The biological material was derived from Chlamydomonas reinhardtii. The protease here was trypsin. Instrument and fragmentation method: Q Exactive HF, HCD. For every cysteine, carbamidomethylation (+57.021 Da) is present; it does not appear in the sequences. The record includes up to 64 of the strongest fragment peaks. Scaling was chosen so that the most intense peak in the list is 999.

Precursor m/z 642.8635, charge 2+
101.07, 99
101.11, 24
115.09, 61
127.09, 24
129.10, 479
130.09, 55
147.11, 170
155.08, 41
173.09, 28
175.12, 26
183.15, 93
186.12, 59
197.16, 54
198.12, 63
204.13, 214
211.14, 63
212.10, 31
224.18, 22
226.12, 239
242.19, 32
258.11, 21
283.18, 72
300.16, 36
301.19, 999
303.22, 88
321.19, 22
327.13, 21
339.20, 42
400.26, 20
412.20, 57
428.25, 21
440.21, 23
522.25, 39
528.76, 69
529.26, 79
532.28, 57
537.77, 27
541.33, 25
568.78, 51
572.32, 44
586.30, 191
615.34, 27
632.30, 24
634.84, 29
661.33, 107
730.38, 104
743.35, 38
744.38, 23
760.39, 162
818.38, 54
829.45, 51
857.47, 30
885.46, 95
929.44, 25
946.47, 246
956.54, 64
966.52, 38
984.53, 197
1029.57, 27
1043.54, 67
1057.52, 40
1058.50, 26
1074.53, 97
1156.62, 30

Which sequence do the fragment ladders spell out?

Precursor: m/z 642.8635; charge: 2+; neutral mass: 1283.712 Da.

From the C-terminus, the y series, with water plus one proton (19.018) as its origin:
y1 147.11: +128.09 = K
y2 204.13: +57.02 = G
y3 301.19: +97.06 = P
y4 400.26: +99.07 = V
y 615.34: +215.08 = a gap (could be N + T, or Q + S, in either order)
y 744.38: +129.04 = E
y 857.47: +113.09 = L/I
y 1043.54: +186.07 = a gap (could be W, or A + D, or E + G, in either order)
y 1156.62: +113.08 = L/I
Remaining mass between the last y ion and MH+: 128.10 = K

In the b series, reading runs from the N-terminus and begins at a proton (1.007):
b2 242.19: +241.18 = a gap (could be K + L/I, in either order)
b 428.25: +186.06 = a gap (could be W, or A + D, or E + G, in either order)
b 541.33: +113.08 = L/I
b 885.46: +344.13 = a stretch of undetermined residues
b 984.53: +99.07 = V
From the final b ion to the full peptide (MH+, water subtracted): 282.18 = a stretch of undetermined residues

Partial sequence: KL[186.06]LE[215.08]VPGK. Leu and Ile weigh the same, so both are written L.

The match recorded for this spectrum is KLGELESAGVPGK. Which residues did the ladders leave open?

The gap of 186.06 is GE, calculated 186.064.
The gap of 215.08 is SAG, calculated 215.091.
Calculated mass 1283.709 Da; observed 1283.712 Da.

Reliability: very strong, 99%
Ions assigned: y1 147.11 | y2 204.13 | y3 301.19 | y4 400.26 | y7 615.34 | y8 744.38 | y9 857.47 | y11 1043.54 | y12 1156.62 | b2 242.19 | b4 428.25 | b5 541.33 | b9 885.46 | b10 984.53 | y1-H2O 129.10 | y1-NH3 130.09 | y2-H2O 186.12 | y3-H2O 283.18 | b2-H2O 224.18 | b10-H2O 966.52 | a1 101.11 | a10 956.54 | internal LGE 300.16
Probably mixed in: LPQWVENDRK (2+, m/z 642.84): b2 211.14 | y2 303.22 | b3 339.20 | y4 532.28 | y5 661.33 | y6 760.39 | y7 946.47 | y8 1074.53